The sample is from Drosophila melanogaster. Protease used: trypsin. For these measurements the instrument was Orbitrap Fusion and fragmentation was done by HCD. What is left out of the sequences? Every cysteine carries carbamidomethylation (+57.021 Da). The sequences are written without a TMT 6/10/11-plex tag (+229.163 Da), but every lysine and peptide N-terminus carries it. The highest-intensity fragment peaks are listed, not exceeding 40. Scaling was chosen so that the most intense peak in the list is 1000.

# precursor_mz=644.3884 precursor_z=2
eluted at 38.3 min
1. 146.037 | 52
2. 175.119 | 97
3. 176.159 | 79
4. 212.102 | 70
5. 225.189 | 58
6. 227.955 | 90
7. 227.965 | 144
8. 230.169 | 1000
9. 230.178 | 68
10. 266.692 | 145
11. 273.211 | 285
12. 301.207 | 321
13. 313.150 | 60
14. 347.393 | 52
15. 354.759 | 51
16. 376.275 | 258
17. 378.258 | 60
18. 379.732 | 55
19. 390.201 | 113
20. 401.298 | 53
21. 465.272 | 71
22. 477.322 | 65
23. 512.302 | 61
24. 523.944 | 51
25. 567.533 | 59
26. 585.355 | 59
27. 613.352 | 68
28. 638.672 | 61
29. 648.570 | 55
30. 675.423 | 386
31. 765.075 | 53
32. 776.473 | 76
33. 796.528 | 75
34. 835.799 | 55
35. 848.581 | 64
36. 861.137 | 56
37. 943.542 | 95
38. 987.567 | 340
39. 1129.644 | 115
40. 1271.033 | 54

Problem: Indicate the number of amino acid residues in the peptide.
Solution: Residues: 8.

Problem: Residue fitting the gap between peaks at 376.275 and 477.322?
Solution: A residue mass of 101.048, that of threonine (T), matches the observed gap of 101.047.

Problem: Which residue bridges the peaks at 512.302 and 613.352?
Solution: The difference is 101.050, which corresponds to threonine (T), residue mass 101.048.

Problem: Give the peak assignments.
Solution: cleaved tag (230.169), y_4 (675.423), y_7 (987.567), b_1 (301.207), a_1 (273.211), y_1 (376.275), y_5 (776.473), b_4 (613.352), y_2 (477.322), b_3 (512.302), internal PNT (313.150), a_4 (585.355), y_5-18^2 (379.732)

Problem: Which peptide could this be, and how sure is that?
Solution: APNTPTTK (0.98)

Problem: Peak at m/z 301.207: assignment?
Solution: m/z 301.207 is due to b_1, that is, the first residue (A), charge 1+.